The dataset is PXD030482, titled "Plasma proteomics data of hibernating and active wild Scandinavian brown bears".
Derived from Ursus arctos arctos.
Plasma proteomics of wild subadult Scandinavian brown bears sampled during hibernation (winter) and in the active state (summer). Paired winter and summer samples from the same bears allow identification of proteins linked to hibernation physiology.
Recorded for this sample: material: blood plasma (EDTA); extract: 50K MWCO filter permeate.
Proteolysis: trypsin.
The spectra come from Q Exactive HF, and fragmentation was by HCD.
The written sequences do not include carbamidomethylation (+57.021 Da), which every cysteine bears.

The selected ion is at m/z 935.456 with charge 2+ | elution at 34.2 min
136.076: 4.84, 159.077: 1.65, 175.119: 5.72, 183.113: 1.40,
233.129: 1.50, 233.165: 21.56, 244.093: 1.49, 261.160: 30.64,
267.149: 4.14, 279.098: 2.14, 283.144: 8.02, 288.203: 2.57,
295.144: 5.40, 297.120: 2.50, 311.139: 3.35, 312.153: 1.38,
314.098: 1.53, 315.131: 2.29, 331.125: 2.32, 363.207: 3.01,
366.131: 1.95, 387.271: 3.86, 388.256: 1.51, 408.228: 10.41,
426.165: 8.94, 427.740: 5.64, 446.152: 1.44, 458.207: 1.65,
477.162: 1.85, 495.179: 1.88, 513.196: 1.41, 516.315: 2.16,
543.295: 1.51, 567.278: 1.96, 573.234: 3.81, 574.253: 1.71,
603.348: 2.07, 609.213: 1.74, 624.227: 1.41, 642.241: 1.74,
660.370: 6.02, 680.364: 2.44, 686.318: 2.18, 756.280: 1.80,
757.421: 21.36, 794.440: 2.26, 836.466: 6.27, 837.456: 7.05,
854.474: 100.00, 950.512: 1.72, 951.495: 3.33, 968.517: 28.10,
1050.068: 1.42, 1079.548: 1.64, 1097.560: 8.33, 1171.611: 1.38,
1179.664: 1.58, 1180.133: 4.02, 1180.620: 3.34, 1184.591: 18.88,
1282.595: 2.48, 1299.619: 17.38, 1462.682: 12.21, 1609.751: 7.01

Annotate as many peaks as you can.
y1 +R at 175.119, y2 +I at 288.203, y3 +V at 387.271, y4 +E at 516.315, y5 +S at 603.348, y6 +G at 660.370, y7 +P at 757.421, y8 +P at 854.474, y8++ at 427.740, y9 +N at 968.517, y10 +E at 1097.560, y11 +S at 1184.591, y12 +D at 1299.619, y13 +Y at 1462.682, y14 +F at 1609.751, b2 +IF at 261.160, b3 +F at 408.228, b5 +YD at 686.318, y8-H2O at 836.466, y9-H2O at 950.512, y9-NH3 at 951.495, y10-H2O at 1079.548, y12-NH3 at 1282.595, a2 at 233.165, internal EN at 244.093, internal FF-CO at 267.149, internal YD at 279.098, internal FY-CO at 283.144, internal FF at 295.144, internal FY at 311.139, internal SEN at 331.125, internal YDS at 366.131, internal FYD at 426.165, internal DSEN at 446.152, internal FFY at 458.207, internal FYDS at 513.196, internal PPGSEV at 567.278, internal FFYD at 573.234, Y immonium at 136.076

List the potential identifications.
* IFFYDSENPPGSEVIR 99%

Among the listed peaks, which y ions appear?
y1, y2, y3, y4, y5, y6, y7, y8, y9, y10, y11, y12, y13 and y14.

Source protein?
Paraoxonase (PON1, A0A452QQ23, Ursus americanus), residues 291 to 306.

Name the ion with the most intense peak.
You are looking at y8 at m/z 854.474, which corresponds to the last 8 residues (PPGSEVIR), charge 1+.